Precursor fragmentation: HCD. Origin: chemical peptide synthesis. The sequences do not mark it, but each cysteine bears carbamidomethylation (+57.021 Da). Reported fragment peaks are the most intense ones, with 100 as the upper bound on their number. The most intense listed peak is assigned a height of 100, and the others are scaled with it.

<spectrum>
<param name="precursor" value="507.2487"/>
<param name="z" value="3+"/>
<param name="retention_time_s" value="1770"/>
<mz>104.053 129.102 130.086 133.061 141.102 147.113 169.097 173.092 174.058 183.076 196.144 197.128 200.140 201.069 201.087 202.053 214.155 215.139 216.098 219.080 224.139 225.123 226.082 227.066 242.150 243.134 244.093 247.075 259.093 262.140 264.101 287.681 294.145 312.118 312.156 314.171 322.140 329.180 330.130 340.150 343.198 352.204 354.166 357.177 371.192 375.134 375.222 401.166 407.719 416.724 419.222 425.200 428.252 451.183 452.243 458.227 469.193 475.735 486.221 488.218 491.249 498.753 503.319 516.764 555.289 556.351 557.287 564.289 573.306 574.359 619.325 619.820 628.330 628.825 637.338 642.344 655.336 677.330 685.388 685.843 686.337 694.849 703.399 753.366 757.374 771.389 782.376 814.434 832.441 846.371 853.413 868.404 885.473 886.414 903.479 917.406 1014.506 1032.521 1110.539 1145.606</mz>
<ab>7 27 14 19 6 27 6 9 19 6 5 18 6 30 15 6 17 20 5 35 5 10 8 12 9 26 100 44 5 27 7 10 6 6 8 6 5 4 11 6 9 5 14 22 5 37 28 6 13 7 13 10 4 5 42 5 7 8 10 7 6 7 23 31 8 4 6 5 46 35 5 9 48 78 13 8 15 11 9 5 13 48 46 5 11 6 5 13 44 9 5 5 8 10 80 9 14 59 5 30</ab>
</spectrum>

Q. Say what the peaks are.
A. 104.053 imm. M, 129.102 y(1)-H2O, 130.086 y(1)-NH3, 147.113 y(1), 173.092 internal EA-CO, 183.076 internal EA-H2O, 200.140 internal AK, 201.087 internal EA, 214.155 internal QL-CO, 215.139 internal LE-CO, 216.098 internal DQ-CO, 219.080 a(2), 225.123 internal LE-H2O, 242.150 internal QL, 243.134 internal LE, 244.093 internal DQ, 247.075 b(2), 259.093 internal EE, 262.140 y(2), 287.681 y(5)^2, 312.118 internal EAE-H2O, 314.171 internal LEA, 329.180 internal EAK, 330.130 internal EAE, 343.198 y(6)-H2O^2, 352.204 y(6)^2, 357.177 internal DQL, 371.192 internal QLE, 375.134 b(3), 375.222 y(3), 401.166 internal AEEA, 407.719 y(7)-H2O^2, 416.724 y(7)^2, 428.252 internal AKLD, 452.243 y(8)^2, 458.227 internal EEAK, 486.221 internal DQLE, 488.218 b(4), 503.319 y(4), 516.764 y(9)^2, 556.351 y(5)-H2O, 573.306 y(10)^2, 574.359 y(5), 628.330 y(11)-H2O^2, 628.825 y(11)-NH3^2, 637.338 y(11)^2, 685.388 y(6)-H2O, 685.843 y(12)-H2O^2, 686.337 y(12)-NH3^2, 694.849 y(12)^2, 703.399 y(6), 814.434 y(7)-H2O, 832.441 y(7), 885.473 y(8)-H2O, 903.479 y(8), 1014.506 y(9)-H2O, 1032.521 y(9), 1145.606 y(10)

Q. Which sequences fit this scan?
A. MDQLEAEEAKLDK
Estimated confidence: very high

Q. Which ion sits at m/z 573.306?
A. mz=573.306; ion=y(10)^2; description=the last 10 residues (LEAEEAKLDK), charge 2+